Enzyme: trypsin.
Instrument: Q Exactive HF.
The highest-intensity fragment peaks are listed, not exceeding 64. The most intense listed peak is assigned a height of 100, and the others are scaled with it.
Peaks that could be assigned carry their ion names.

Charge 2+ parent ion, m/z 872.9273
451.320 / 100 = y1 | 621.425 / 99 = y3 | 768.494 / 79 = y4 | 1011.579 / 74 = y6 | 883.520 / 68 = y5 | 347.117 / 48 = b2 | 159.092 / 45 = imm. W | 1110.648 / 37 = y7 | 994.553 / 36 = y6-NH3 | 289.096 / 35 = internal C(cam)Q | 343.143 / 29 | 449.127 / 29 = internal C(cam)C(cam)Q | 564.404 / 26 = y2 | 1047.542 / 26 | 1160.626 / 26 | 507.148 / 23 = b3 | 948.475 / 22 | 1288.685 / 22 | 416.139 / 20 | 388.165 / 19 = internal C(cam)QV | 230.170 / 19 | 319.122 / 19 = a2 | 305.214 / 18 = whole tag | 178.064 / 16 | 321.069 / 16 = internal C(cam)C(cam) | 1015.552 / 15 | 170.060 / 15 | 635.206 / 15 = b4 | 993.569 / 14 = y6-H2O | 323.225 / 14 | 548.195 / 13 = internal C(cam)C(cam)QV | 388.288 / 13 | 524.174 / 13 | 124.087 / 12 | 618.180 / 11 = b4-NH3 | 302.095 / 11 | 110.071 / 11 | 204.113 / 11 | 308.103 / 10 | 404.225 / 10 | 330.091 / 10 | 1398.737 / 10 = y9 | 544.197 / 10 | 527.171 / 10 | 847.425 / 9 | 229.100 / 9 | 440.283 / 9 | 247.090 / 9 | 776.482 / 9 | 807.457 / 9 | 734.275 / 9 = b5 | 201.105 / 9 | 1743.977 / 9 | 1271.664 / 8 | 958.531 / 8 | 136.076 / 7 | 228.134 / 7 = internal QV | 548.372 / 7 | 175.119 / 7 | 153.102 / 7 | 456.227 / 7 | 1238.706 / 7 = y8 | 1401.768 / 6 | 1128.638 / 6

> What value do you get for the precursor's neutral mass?
Evaluating 2 × (m/z − 1.00728) gives 1743.840 Da.

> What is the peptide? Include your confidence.
WC(cam)C(cam)QVQDFGLK(tmtpro)
Estimated probability: 99%
Competing matches: -

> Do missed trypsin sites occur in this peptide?
It has none.

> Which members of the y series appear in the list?
y1, y2, y3, y4, y5, y6, y7, y8 and y9.